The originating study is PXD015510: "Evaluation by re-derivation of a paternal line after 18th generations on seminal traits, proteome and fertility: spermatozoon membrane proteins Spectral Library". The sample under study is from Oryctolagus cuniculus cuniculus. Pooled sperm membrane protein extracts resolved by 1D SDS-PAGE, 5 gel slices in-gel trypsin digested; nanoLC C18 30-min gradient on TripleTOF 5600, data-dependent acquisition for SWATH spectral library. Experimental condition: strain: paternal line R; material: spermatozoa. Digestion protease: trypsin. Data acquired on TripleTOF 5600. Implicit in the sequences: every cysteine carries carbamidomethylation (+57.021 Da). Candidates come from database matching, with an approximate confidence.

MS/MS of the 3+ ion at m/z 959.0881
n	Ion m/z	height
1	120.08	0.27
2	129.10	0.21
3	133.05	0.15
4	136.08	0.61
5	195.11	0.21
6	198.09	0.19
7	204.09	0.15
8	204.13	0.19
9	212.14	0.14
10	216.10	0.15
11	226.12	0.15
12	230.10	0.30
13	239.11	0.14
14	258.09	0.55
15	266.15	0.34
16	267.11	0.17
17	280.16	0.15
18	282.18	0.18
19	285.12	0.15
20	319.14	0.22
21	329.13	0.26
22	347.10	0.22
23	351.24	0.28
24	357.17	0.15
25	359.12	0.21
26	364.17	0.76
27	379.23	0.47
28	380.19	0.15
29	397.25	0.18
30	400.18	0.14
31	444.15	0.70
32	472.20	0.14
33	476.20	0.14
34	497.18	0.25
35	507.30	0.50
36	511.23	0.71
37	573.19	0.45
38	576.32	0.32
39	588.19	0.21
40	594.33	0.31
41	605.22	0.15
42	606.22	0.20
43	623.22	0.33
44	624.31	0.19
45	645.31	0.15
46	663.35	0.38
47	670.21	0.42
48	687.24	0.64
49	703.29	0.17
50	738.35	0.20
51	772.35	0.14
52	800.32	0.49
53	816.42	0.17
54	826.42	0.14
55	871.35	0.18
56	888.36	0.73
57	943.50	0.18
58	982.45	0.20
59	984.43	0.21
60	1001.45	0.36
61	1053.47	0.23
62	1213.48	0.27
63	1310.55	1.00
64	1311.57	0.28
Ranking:
  FGNCGSPPALQSSYVPCADENIFCGK | 99%
Chemical formula: C123H183N33O41S3; Monoisotopic mass: 2874.2411 Da; Explained intensity: 51%; Measured neutral mass: 2874.242 Da; Residues whose order the peaks leave open: F1-N3, C4-S6, P7-A9, Q11-V15, D19-E20, G25-K26
Assigned peaks: 120.08 = F immonium, 129.10 = y1-H2O, 136.08 = Y immonium, 204.13 = y2, 319.14 = b3, 347.10 = int CAD, 359.12 = int DEN, 364.17 = y3, 379.23 = int PPAL, 444.15 = int PCAD, 511.23 = y4, 594.33 = int PPALQS, 605.22 = b6-H2O, 623.22 = b6, 624.31 = y5, 687.24 = int PCADEN, 738.35 = y6, 871.35 = b9-NH3, 888.36 = b9, 982.45 = y8, 984.43 = b10-NH3, 1001.45 = b10, 1053.47 = y9, 1213.48 = y10, 1310.55 = y11